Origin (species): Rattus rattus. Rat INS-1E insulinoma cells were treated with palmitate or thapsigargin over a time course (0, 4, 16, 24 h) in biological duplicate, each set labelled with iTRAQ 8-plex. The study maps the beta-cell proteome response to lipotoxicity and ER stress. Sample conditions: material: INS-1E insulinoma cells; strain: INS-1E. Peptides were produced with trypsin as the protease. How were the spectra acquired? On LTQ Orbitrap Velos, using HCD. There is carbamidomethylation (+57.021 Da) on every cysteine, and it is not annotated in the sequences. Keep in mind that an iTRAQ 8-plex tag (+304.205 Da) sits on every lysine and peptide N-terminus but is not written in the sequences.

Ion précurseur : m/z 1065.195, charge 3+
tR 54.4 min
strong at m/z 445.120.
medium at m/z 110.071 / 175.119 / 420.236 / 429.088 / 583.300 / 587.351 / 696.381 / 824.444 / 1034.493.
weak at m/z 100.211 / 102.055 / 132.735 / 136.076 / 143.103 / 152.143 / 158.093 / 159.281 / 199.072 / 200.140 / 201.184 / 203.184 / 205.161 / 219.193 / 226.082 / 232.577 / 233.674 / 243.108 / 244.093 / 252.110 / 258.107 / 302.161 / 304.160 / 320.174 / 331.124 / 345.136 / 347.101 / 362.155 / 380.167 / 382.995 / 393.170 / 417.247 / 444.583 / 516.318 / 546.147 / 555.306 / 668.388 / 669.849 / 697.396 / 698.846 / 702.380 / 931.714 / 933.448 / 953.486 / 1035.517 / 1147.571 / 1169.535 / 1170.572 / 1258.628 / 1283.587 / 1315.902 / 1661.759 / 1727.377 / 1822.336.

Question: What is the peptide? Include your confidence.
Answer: DYIQESENIASLHNQITACDAVLER
Reliability: high, 99%
Close rivals: nothing close

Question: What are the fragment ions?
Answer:
Imm-E	102.055
Imm-H	110.071
Imm-Y	136.076
y1-17	158.093
y1	175.119
internal EN-18	226.082
internal NQ	243.108
internal EN	244.093
internal HN	252.110
internal QE	258.107
y2	304.160
internal SEN	331.124
internal QES	345.136
internal ACD	347.101
internal HNQ	380.167
y3	417.247
b1	420.236
y4	516.318
a2	555.306
b2	583.300
y5	587.351
a3	668.388
b3	696.381
b3 M+1	697.396
y6	702.380
b4	824.444
y8	933.448
b5	953.486
y9	1034.493
y10	1147.571
b7	1169.535
y11-17	1258.628
b8	1283.587

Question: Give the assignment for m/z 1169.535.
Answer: m/z 1169.535 corresponds to b7, i.e. the first 7 residues (DYIQESE), charge 1+.